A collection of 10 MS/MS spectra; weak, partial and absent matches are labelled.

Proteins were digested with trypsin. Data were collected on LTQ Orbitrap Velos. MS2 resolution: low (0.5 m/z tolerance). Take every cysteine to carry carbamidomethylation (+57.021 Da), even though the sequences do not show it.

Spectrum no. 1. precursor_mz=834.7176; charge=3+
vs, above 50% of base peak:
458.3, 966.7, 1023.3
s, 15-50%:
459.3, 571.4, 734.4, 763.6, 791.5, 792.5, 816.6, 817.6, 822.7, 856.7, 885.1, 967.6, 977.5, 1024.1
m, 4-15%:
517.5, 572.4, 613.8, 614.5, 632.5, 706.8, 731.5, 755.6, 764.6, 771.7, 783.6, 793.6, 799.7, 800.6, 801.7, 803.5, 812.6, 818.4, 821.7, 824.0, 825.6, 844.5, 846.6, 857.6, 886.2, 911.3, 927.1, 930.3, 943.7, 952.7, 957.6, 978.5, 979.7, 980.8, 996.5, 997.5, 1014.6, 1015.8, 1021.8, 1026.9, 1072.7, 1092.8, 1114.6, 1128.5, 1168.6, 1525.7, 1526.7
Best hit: WMAPIM[Dioxidation]SFTADEIWGYLPGER, very weak, 20%; W[Dioxidation]MAPIMSFTADEIWGYLPGER, very weak, 10%; WM[Dioxidation]APIMSFTADEIWGYLPGER, very weak, 5%; anything else, moderate, 65%
These differ only in where the modification sits.
Fragment ions under the best match: y4+ (458.3), y4+ iso1 (459.3), y5+ (571.4), y5+ iso1 (572.4), b12++ (706.8), y6+ (734.4), b13++ (763.6), y7+ (791.5), y7+ iso1 (792.5), b14++ (856.7), b15++ (885.1), y16++ (952.7), b16-H2O++ (957.6), b16++ (966.7), y8+ (977.5), y8+ iso1 (978.5), b8+ (996.5), b17++ (1023.3), y9-H2O+ (1072.7), b10+ (1168.6), b13+ (1525.7), b13+ iso1 (1526.7)

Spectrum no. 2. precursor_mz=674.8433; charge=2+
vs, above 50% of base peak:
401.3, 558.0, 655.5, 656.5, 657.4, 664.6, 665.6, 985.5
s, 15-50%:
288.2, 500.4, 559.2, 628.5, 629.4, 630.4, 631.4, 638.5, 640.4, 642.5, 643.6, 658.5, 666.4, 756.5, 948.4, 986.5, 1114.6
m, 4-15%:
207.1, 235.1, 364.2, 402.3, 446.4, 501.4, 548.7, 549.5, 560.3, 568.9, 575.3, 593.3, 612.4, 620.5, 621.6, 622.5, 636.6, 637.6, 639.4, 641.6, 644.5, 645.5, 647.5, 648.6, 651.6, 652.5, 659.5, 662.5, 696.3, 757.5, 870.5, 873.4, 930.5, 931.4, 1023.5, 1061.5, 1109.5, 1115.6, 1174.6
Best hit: SFEN[Deamidated]NQQVIIR, strong, 90%; SFENN[Deamidated]QQVIIR, very weak, 5%
These differ only in where the modification sits.
PTMs: deamidation on N4
Intensity explained: 38%
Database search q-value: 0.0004
Order taken from the database: S1-F2
Fragment ions under the best match: a2+ (207.1), b2+ (235.1), y2+ (288.2), b3+ (364.2), y3+ (401.3), y3+ iso1 (402.3), y4+ (500.4), y4+ iso1 (501.4), y9++ (558.0), b5-H2O+ (575.3), b5+ (593.3), y5+ (628.5), y6+ (756.5), y6+ iso1 (757.5), y7+ (870.5), b8-H2O+ (930.5), b8-NH3+ (931.4), b8+ (948.4), y8+ (985.5), y8+ iso1 (986.5), b9+ (1061.5), y9+ (1114.6), y9+ iso1 (1115.6), b10+ (1174.6)

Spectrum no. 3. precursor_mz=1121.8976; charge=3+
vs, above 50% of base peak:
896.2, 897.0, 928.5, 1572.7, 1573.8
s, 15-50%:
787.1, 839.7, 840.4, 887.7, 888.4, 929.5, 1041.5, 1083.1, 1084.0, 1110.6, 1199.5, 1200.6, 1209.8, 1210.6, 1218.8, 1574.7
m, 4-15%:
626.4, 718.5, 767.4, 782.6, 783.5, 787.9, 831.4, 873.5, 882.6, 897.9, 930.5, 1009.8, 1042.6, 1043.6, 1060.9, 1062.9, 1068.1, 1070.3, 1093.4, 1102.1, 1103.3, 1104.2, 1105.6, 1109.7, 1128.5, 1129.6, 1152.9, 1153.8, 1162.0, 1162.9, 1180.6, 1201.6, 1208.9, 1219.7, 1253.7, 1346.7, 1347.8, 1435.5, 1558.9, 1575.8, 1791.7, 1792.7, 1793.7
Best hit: HHQ[Deamidated]TYVNNANAALENLPEFASLPVEELITK, very weak, 35%; HHQTYVNNAN[Deamidated]AALENLPEFASLPVEELITK, very weak, 15%; HHQTYVN[Deamidated]NANAALENLPEFASLPVEELITK, very weak, 15%; HHQTYVNN[Deamidated]ANAALENLPEFASLPVEELITK, very weak, 15%; anything else, very weak, 20%
These differ only in where the modification sits.
Fragment ions under the best match: b11++ (626.4), b13++ (718.5), b6+ (767.4), b14++ (782.6), y14++ (787.1), y7+ (831.4), b16++ (896.2), y8+ (928.5), y8+ iso1 (929.5), b18++ (1009.8), y9+ (1041.5), y9+ iso1 (1042.6), b19++ (1083.1), y10-H2O+ (1110.6), y10+ (1128.5), y10+ iso1 (1129.6), b21-H2O++ (1152.9), b21++ (1162.0), b10+ (1180.6), y11+ (1199.5), y11+ iso1 (1200.6), b22-H2O++ (1209.8), b22++ (1218.8), y12+ (1346.7), b13+ (1435.5), b28++ (1558.9), y14+ (1572.7), y14+ iso1 (1573.8), b16+ (1791.7), b16+ iso1 (1792.7)

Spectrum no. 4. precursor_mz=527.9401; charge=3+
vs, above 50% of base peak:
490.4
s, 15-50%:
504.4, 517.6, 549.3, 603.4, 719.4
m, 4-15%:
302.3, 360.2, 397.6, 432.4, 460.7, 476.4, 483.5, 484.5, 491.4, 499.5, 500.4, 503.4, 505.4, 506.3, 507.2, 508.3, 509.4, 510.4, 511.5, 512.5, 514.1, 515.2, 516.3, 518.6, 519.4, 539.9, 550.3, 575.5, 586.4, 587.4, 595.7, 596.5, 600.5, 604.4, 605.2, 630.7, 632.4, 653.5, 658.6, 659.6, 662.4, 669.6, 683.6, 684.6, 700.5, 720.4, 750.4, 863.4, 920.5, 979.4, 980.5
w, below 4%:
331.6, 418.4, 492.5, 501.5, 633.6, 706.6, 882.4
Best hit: no confident match

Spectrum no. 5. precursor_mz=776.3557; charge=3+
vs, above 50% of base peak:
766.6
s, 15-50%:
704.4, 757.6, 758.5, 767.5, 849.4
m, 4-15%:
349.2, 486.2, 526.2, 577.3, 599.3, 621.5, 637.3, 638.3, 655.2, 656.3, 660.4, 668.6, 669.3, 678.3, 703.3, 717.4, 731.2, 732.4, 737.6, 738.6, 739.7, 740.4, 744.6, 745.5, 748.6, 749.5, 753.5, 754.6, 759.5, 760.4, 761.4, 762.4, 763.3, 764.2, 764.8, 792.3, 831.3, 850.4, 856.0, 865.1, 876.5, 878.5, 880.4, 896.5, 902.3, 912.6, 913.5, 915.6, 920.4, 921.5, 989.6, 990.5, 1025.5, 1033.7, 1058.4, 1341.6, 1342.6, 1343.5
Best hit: [Delta:H(2)C(2)]-EGSDAIYSGTSEIAAGNTDLSSR, moderate, 75%; anything else, very weak, 25%
Fragment ions: y3+ (349.2), b5+ (486.2), y5+ (577.3), b6+ (599.3), y6+ (678.3), b14++ (704.4), b15++ or y15++ (739.7), b7+ (762.4), y7+ (792.3), y8+ or b8+ (849.4), y17-H2O++ (856.0), y17++ (865.1), y9+ (920.4), b21++ (1033.7)

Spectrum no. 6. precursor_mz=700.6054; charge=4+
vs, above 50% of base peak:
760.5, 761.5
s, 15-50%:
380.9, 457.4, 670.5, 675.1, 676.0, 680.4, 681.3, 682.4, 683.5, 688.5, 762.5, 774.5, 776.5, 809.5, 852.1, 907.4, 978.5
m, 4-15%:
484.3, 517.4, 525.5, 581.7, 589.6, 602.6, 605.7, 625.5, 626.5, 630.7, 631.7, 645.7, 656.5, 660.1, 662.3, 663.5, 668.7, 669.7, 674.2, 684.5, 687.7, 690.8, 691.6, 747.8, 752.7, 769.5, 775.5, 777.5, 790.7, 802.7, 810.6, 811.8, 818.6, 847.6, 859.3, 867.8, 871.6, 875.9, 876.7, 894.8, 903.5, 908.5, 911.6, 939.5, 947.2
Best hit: unassigned

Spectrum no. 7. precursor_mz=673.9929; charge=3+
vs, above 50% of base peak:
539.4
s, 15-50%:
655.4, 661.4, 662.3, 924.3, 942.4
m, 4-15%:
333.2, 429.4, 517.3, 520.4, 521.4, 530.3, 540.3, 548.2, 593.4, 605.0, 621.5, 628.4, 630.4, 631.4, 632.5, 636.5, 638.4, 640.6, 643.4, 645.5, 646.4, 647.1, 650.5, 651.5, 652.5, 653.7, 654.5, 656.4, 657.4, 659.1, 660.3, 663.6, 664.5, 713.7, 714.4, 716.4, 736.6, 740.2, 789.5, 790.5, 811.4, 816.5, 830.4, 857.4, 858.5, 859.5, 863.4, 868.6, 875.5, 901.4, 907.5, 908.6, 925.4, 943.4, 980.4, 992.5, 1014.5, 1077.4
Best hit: TTINYFAMPPSTFGAICK at M+1, strong, 90%
PTMs: only the fixed ones
Intensity explained: 39%
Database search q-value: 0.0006
Order taken from the database: T1-Y5, P10-F13, G14-K18
Fragment ions: y5-H2O+ or y10-H2O++ (530.3), y10++ (539.4), y5+ (548.2), b5+ (593.4), y11++ (605.0), y12++ (640.6), b12-H2O++ (653.7), b6+ (740.2), b7+ (811.4), b8-H2O+ (924.3), b8-H2O+ iso1 (925.4), b8+ (942.4), b8+ iso1 (943.4), y9+ (980.4), y10+ (1077.4)

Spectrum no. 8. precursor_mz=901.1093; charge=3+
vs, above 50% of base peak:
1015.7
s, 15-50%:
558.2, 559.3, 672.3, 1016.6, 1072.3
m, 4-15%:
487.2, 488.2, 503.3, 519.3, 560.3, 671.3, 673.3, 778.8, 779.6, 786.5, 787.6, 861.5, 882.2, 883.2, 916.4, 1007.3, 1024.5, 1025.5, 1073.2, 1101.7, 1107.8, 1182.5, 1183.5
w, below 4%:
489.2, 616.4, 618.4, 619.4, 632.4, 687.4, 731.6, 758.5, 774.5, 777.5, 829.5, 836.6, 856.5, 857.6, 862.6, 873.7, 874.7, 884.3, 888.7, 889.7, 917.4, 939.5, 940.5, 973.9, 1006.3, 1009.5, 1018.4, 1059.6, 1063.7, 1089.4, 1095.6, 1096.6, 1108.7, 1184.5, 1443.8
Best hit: ENN[Ammonia-loss]FALPAVNCVGTDSINAVLETAAK, very weak, 15%; EN[Ammonia-loss]NFALPAVNCVGTDSINAVLETAAK, very weak, 15%; ENNFALPAVN[Ammonia-loss]CVGTDSINAVLETAAK, very weak, 10%; anything else, weak, 60%
These differ only in where the modification sits.
Fragment ions under the best match: b4+ (488.2), b4+ iso1 (489.2), y5+ (519.3), b5+ (559.3), b5+ iso1 (560.3), y6+ (632.4), b6+ (672.3), b6+ iso1 (673.3), y7+ (731.6), y17++ (882.2), b9+ (939.5), y20++ (1015.7), y21++ (1072.3), y22++ (1107.8)

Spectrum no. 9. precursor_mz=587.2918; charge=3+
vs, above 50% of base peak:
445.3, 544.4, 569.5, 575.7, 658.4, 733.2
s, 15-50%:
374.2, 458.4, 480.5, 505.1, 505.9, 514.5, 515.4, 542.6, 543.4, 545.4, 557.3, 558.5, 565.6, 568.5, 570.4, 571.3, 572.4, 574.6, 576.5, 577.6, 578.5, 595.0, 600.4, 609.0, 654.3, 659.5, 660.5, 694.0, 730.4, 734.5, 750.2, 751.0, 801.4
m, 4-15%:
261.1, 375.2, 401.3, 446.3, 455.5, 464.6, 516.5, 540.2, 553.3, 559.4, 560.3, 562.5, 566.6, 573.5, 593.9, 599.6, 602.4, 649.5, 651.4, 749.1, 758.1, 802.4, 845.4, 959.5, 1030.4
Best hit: QLAEDPFNN[Deamidated]WVALNK, moderate, 80%; QLAEDPFN[Deamidated]NWVALNK, very weak, 15%
These differ only in where the modification sits.
Fragment ions under the best match: y2+ (261.1), y3+ (374.2), b7++ (401.3), y4+ (445.3), y4+ iso1 (446.3), b8++ (458.4), y8++ (480.5), b5-NH3+ (540.2), y5+ (544.4), y5+ iso1 (545.4), b5+ (557.3), y10++ (602.4), b10++ (609.0), b11-H2O++ (649.5), b6+ (654.3), b11++ (658.4), b12++ (694.0), y6+ (730.4), b7+ (801.4), b7+ iso1 (802.4), y7+ (845.4), y8+ (959.5), b9+ (1030.4)

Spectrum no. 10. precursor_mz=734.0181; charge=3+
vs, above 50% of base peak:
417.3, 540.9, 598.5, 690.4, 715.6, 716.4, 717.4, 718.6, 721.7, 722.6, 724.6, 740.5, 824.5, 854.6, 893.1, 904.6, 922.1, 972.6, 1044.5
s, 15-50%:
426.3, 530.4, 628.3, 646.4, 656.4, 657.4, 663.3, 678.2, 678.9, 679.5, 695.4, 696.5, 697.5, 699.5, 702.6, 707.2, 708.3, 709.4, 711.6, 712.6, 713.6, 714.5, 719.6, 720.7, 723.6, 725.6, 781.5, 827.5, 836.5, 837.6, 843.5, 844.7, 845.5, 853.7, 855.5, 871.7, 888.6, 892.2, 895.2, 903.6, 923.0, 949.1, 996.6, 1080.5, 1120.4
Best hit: [Acetyl]-DVTTGDTLCDPENPIILER, moderate, 75%; anything else, very weak, 25%
Fragment ions: y3+ (417.3), y4+ (530.4), y9++ (540.9), y10++ (598.5), y6+ (740.5), b8+ (845.5), y7+ (854.6), y7+ iso1 (855.5), y15++ (871.7), y16++ (922.1), b17++ (949.1), y17++ (972.6), y9+ (1080.5), b10+ (1120.4)